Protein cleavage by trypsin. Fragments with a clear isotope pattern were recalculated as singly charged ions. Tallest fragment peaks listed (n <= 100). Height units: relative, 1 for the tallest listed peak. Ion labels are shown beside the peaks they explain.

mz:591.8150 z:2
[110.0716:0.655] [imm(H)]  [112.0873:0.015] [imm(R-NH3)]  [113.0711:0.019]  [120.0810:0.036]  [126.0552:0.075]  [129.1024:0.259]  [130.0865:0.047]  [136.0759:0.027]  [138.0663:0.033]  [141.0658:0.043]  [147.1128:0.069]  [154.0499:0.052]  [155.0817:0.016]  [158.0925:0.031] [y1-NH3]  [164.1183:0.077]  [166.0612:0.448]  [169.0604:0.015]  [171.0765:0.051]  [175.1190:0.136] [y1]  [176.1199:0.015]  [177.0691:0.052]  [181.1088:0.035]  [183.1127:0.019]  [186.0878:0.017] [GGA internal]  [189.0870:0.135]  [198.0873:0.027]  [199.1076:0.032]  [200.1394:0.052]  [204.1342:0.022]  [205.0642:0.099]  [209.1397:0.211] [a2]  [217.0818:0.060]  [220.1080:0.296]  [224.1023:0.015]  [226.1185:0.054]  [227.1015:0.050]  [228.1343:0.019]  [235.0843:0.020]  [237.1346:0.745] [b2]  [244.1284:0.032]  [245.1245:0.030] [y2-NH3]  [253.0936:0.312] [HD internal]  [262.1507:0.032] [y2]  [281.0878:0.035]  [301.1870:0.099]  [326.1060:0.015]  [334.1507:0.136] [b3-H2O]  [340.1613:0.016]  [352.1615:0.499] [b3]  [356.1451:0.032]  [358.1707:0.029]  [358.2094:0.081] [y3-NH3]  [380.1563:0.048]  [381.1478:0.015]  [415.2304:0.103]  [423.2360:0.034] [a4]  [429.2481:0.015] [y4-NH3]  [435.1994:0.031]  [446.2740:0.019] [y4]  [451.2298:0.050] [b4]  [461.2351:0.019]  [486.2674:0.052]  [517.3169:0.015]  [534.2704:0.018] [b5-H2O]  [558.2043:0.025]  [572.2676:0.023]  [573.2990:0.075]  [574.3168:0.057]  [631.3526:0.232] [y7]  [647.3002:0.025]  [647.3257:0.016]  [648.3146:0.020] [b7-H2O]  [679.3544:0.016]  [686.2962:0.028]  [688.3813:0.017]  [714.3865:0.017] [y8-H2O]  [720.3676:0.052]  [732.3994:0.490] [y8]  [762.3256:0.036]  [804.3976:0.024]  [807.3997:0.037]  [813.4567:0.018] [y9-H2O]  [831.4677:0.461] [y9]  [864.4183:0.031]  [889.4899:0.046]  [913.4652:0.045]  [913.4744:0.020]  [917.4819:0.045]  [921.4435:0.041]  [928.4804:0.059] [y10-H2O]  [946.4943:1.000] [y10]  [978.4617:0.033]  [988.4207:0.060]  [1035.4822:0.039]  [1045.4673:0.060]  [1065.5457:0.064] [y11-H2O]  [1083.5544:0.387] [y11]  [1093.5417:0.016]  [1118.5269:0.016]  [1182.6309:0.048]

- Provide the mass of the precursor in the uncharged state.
  Result 1181.615 Da; calc: (m/z − 1.00728) × 2.

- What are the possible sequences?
  VHDVTGGAAISR (99%)

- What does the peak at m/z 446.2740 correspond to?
  m/z 446.2740 is due to y4, that is, the last 4 residues (AISR), charge 1+.